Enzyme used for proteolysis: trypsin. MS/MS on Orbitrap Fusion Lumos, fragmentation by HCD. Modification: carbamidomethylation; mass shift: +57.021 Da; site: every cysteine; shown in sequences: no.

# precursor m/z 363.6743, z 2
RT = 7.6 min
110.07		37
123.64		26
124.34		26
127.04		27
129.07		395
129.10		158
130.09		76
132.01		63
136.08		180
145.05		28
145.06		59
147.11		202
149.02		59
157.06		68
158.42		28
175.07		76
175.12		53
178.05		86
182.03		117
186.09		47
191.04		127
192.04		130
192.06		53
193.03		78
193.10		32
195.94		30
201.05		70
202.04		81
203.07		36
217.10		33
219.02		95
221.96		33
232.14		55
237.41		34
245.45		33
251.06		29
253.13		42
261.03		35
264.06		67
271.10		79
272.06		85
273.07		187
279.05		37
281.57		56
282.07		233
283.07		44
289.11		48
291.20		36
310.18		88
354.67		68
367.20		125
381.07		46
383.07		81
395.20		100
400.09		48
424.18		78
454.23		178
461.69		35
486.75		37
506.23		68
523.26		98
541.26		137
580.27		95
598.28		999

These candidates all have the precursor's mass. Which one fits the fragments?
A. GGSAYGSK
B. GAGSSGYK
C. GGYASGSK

(B)
Compare the matched b and y ions: 2 for A, 8 for B and 1 for C.

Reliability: confident, 99%
Annotation: 129.07: b2; 129.10: y1-18; 130.09: y1-17; 136.08: immonium Y; 145.06: internal-GS; 147.11: y1; 157.06: internal-SS-18; 175.07: internal-SS; 186.09: b3; 289.11: internal-GSSG; 310.18: y2; 354.67: parent-18^2+; 367.20: y3; 454.23: y4; 541.26: y5; 580.27: y6-18; 598.28: y6